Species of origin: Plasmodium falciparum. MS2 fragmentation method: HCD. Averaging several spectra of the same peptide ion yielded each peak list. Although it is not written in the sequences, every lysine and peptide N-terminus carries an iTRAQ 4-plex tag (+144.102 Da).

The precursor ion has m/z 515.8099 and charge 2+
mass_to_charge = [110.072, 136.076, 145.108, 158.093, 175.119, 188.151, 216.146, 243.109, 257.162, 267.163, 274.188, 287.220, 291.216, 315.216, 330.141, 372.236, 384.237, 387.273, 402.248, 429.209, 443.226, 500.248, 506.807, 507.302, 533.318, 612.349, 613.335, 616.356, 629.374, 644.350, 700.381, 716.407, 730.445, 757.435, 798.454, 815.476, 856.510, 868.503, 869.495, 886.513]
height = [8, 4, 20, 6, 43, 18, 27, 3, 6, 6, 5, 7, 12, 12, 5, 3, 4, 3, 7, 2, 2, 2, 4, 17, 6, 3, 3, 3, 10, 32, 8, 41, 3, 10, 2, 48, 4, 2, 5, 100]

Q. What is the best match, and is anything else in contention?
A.
- AVSNQIVR 99%

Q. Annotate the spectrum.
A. {"y7+": 815.476, "y1+": 175.119, "y6+": 716.407, "b5+": 644.350, "b1+": 216.146, "intact tag": 145.108, "a1+": 188.151, "p-NH3++": 507.302, "b2+": 315.216, "y5+": 629.374, "b6+": 757.435, "b3+": 402.248, "a2+": 287.220, "y2-NH3+": 257.162, "y1-NH3+": 158.093, "int. SNQ": 330.141, "y2+": 274.188, "p-H2O++": 506.807, "b7+": 856.510, "b3-H2O+": 384.237, "y3+": 387.273, "a5+": 616.356, "int. NQ": 243.109, "y5-NH3+": 612.349, "int. SNQI": 443.226, "int. VSNQ": 429.209, "y7-NH3+": 798.454}

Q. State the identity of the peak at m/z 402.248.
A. m/z 402.248 is identified as b3+, representing the first 3 residues (AVS), charge 1+.

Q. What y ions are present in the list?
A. y1, y2, y3, y5, y6 and y7.